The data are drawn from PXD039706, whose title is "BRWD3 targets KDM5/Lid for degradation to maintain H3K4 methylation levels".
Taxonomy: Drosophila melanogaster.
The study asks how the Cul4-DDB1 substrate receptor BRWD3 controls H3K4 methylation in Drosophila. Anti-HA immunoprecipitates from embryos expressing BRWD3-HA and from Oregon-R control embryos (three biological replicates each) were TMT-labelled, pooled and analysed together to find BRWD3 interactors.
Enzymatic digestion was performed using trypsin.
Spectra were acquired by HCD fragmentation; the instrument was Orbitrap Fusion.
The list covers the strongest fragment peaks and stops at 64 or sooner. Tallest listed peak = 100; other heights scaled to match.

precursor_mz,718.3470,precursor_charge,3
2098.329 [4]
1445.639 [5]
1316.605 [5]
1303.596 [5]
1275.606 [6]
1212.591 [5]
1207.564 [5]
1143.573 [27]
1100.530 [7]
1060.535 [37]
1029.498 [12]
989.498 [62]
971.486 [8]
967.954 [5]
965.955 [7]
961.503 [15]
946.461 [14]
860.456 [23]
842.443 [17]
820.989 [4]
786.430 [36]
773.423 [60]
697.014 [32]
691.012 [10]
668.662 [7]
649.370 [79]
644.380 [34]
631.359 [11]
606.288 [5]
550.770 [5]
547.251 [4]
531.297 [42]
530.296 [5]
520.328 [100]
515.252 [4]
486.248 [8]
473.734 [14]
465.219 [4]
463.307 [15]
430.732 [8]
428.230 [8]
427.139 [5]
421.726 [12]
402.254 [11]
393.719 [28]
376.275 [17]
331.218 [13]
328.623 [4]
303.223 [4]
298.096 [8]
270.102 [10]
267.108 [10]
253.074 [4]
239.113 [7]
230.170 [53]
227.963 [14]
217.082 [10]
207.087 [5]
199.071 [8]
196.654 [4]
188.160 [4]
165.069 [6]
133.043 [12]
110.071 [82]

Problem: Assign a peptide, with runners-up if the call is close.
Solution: [TMT6plex]-TAELESEAM[Oxidation]C[Carbamidomethyl]HEGSK[TMT6plex]
Confidence: high
Other candidates: none

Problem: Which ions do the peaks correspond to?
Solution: 376.275 y(1)+; 463.307 y(2)+; 520.328 y(3)+; 649.370 y(4)+; 786.430 y(5)+; 393.719 y(5)++; 946.461 y(6)+; 473.734 y(6)++; 547.251 y(7)++; 331.218 b(1)+; 402.254 b(2)+; 531.297 b(3)+; 644.380 b(4)+; 773.423 b(5)+; 860.456 b(6)+; 989.498 b(7)+; 1060.535 b(8)+; 1207.564 b(9)+; 631.359 y(4)-H2O+; 465.219 y(6)-NH3++; 1029.498 y(7)-CH4SO+; 515.252 y(7)-CH4SO++; 1100.530 y(8)-CH4SO+; 1316.605 y(10)-CH4SO+; 842.443 b(6)-H2O+; 971.486 b(7)-H2O+; 1143.573 b(9)-CH4SO+; 1303.596 b(10)-CH4SO+; 303.223 a(1)+; 961.503 a(7)+; 697.014 p-CH4SO+++; 199.071 internal ES-H2O; 217.082 internal ES; 239.113 internal HE-CO; 267.108 internal HE; 270.102 internal C[Carbamidomethyl]H-CO; 298.096 internal C[Carbamidomethyl]H; 427.139 internal C[Carbamidomethyl]HE; 110.071 immonium H; 133.043 immonium C(cam); 230.170 whole tag

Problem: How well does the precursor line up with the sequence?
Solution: Calc. m/z 718.3467, error +0.4 ppm.

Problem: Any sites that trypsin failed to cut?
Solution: It has none.